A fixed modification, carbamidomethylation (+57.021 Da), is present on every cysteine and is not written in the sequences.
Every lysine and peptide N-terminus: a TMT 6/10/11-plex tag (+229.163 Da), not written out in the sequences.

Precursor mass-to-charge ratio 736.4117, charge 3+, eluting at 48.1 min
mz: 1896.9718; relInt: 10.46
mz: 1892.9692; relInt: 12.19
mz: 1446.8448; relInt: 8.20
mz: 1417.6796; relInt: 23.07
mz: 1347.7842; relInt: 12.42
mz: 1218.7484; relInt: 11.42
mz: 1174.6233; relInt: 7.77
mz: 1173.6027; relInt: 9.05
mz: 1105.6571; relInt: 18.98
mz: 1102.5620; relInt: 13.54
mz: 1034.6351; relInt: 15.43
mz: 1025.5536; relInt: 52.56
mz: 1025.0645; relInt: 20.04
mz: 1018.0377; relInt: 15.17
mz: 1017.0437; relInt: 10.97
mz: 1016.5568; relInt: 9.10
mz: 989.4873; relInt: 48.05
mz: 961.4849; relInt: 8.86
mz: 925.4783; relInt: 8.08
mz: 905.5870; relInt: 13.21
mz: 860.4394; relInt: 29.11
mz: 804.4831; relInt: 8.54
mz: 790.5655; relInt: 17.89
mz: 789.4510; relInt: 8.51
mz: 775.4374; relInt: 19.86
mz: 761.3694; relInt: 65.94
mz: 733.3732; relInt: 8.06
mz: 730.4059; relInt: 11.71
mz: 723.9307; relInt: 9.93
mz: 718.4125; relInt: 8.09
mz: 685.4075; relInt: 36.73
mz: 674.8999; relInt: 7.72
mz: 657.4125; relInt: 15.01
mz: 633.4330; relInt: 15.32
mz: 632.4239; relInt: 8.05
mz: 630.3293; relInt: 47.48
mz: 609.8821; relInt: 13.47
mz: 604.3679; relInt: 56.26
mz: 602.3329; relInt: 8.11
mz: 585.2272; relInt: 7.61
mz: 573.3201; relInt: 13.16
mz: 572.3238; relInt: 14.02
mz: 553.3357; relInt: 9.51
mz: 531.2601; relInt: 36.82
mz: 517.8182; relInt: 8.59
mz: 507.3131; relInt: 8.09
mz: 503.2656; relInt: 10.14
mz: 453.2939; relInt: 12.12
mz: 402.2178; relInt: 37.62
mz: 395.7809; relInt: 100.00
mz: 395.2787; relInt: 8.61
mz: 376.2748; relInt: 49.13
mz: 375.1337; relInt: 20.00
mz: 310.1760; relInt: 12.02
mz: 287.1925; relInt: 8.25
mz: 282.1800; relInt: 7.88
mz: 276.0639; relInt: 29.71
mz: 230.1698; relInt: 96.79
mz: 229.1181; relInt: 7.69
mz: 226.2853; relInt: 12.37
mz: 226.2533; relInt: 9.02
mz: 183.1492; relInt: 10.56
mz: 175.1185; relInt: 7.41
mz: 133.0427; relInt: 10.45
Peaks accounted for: 376.27 y1 | 790.57 y3 | 395.78 y3++ | 905.59 y4 | 453.29 y4++ | 1034.64 y5 | 517.82 y5++ | 1105.66 y6 | 553.34 y6++ | 1218.75 y7 | 609.88 y7++ | 1347.78 y8 | 1446.84 y9 | 723.93 y9++ | 789.45 y10++ | 287.19 b1 | 402.22 b2 | 531.26 b3 | 630.33 b4 | 761.37 b5 | 860.44 b6 | 989.49 b7 | 1102.56 b8 | 1173.60 b9 | 1417.68 b11 | 503.27 a3 | 602.33 a4 | 733.37 a5 | 961.48 a7 | 730.41 precursor-H2O+++ | 229.12 int. EV | 230.17 tag ion
Sequence: GDEVMVELAEN[Deamidated]GKK
P(correct): 0.99
Runners-up: none
Mods: deamidation on N11; Molecular formula: C87[13C]12H166N19[15N]3O31S; Share of listed intensity explained: 61%; Backbone bonds with an ion: 12 of 13; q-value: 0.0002; Protein: Myosin-10 (MYH10, P35580); Order taken from the database: G12-K13

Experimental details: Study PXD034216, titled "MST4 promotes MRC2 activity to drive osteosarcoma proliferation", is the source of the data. Sample: Homo sapiens. The enzyme used for digestion was trypsin. Instrument used: Orbitrap Fusion. Fragmentation used: HCD.